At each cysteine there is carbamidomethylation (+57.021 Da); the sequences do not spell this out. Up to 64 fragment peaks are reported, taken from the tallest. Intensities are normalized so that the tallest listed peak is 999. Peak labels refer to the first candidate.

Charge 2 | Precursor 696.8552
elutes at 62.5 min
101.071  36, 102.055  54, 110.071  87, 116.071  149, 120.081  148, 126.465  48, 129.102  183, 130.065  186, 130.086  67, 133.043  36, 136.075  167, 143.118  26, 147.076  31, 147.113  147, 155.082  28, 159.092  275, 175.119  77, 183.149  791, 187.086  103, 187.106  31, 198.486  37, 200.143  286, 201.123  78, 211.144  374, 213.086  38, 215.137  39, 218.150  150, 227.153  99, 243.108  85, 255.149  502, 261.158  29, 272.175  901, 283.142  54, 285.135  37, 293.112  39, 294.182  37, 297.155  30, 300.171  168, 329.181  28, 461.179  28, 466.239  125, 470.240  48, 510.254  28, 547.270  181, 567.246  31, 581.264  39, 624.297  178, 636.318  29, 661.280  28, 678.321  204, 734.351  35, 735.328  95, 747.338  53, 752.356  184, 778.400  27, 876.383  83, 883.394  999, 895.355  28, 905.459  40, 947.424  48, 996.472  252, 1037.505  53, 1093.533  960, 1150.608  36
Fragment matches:
147.113 y1
218.150 y2
510.254 y4
624.297 y5
752.356 y6
883.394 y7
996.472 y8
1093.533 y9
547.270 y9 2+
300.171 b2
129.102 y1-H2O
130.086 y1-NH3
201.123 y2-NH3
329.181 y3-H2O
734.351 y6-H2O
735.328 y6-NH3
272.175 a2
183.149 int LP-CO
211.144 int LP
243.108 int QN
293.112 int YE
470.240 int PIMQ
101.071 Q immonium
102.055 E immonium
136.075 Y immonium
159.092 W immonium
Shortlist:
1) WLPIMQNYEAK 99%
Calculated mass: 1391.6908 Da | Mass error: +3.7 ppm | Intensity explained: 68% | Bonds covered: 8 of 10 | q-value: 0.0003 | Protein: alanine--glyoxylate transaminase (SMACR_02504, A0A8S8ZFM6) | Organism: Sordaria macrospora | Precursor neutral mass: 1391.696 Da | Peptide ends: one end was not made by the enzyme | Order not fixed by the main ion series: W1-L2, Y8-E9

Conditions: Sample organism: Sordaria macrospora. Conditions of this sample: strain: R19027 (wild type); genotype: wild type; genome: PRJNA391581; material: mycelium; time: 7 days; medium: BMM liquid medium; method: trypsin digestion, pH 8. The protease here was trypsin.